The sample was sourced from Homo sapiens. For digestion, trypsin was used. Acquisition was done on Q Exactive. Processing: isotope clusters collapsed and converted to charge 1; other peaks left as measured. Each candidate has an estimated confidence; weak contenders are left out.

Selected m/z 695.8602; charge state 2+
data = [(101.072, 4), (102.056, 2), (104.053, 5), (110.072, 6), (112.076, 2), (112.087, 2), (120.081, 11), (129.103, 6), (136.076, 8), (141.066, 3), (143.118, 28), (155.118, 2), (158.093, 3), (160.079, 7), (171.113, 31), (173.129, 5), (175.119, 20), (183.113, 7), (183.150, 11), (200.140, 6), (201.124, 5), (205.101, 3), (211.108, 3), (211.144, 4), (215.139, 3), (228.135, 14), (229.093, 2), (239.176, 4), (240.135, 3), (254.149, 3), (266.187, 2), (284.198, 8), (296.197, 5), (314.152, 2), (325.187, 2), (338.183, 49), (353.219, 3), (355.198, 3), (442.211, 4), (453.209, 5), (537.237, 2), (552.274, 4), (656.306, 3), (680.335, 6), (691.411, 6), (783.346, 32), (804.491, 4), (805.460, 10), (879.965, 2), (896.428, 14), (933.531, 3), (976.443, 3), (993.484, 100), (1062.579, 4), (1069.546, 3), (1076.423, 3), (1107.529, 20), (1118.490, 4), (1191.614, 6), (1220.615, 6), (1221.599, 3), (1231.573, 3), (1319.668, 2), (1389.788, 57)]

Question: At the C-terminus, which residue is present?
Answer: Arginine (R)

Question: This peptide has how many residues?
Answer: 12 amino acid residues.

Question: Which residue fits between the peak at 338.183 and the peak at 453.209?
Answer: The interval measures 115.026 and matches aspartate (D), residue mass 115.027.

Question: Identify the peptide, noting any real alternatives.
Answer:
#1 AVLNPLCQVDYR - 0.99

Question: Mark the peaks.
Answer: 993.48: y_8+, 338.18: y_2+, 783.35: y_6+, 171.11: b_2+, 143.12: a_2+, 175.12: y_1+, 1107.53: y_9+, 896.43: y_7+, 228.14: int LN, 183.15: int PL-CO, 136.08: imm Y, 284.20: b_3+, 1220.62: y_10+, 200.14: int LN-CO, 680.34: y_5+, 453.21: y_3+, 211.14: int PL, 442.21: int PLCQ, 552.27: y_4+, 101.07: imm Q, 656.31: int PLCQVD, 158.09: y_1-NH3+, 1319.67: y_11+, 266.19: b_3-H2O+, 325.19: int LNP, 112.09: imm R-NH3, 314.15: int PLC

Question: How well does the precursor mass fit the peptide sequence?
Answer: The deviation from the calculated m/z of 695.8610 is -1.2 ppm.